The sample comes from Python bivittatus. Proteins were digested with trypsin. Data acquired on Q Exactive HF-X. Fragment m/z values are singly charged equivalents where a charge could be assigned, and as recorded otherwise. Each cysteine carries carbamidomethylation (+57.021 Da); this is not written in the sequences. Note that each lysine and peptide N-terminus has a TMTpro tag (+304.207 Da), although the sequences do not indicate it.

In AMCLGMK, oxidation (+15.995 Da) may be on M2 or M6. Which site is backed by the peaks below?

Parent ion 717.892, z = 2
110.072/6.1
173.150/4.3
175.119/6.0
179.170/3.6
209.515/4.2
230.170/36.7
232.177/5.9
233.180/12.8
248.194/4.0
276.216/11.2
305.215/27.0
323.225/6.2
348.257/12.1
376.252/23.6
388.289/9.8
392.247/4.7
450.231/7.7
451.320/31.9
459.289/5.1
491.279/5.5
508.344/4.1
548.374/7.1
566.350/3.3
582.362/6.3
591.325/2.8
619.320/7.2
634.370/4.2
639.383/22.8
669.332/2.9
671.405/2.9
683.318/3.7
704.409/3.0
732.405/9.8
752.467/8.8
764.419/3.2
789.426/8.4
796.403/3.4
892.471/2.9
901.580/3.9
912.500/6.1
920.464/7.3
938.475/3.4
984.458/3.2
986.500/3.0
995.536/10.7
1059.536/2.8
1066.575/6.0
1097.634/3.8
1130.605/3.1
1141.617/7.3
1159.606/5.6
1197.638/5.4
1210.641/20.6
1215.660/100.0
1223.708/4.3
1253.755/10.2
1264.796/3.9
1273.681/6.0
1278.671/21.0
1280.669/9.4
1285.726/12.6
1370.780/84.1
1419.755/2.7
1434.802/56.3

The position is M2, as in AM[+15.9949]CLGMK. Ion evidence (y2 at 582.362, y3 at 639.383 and y4 at 752.467) fits M2, not M6.

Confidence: 99%
Marked peaks:
- y1, 451.320
- intact tag, 305.215
- b1, 376.252
- y3, 639.383
- a1, 348.257
- y6-CH4SO, 995.536
- b4-CH4SO, 732.405
- y4, 752.467
- b5-CH4SO, 789.426
- b6-CH4SO, 920.464
- b3-CH4SO, 619.320
- y2, 582.362
- y5, 912.500
- b2-CH4SO, 459.289
- b3, 683.318
- b4, 796.403
- b6, 984.458
- y6, 1059.536